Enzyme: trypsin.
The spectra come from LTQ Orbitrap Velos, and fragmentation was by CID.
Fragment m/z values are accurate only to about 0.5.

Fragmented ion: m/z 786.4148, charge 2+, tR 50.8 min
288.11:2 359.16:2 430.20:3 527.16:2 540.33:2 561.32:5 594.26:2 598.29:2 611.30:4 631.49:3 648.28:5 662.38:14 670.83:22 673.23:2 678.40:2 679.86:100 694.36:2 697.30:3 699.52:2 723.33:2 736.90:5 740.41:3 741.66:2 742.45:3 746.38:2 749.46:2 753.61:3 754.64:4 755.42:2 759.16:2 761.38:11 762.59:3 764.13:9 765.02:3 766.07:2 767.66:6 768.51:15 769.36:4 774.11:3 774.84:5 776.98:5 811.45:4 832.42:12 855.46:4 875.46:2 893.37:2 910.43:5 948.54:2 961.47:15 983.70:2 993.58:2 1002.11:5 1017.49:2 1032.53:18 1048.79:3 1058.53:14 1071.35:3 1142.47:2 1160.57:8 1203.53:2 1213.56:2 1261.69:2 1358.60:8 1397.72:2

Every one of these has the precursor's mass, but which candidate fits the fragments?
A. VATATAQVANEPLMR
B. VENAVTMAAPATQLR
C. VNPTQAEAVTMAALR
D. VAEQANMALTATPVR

Choose C, VNPTQAEAVTMAALR. b and y ions matched to peaks: 4 for A, 3 for B, 23 for C and 2 for D.

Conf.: high
Explained peaks: 359.16 = y3+, 430.20 = y4+, 540.33 = b5+, 561.32 = y5+, 594.26 = b6-NH3+, 611.30 = b6+, 631.49 = y12++, 662.38 = y6+, 670.83 = y13-H2O++, 679.86 = y13++, 723.33 = b7-NH3+, 736.90 = y14++, 740.41 = b7+, 761.38 = y7+, 811.45 = b8+, 832.42 = y8+, 893.37 = b9-NH3+, 910.43 = b9+, 961.47 = y9+, 993.58 = b10-H2O+, 1032.53 = y10+, 1160.57 = y11+, 1213.56 = b12+, 1358.60 = y13+, 1397.72 = b14+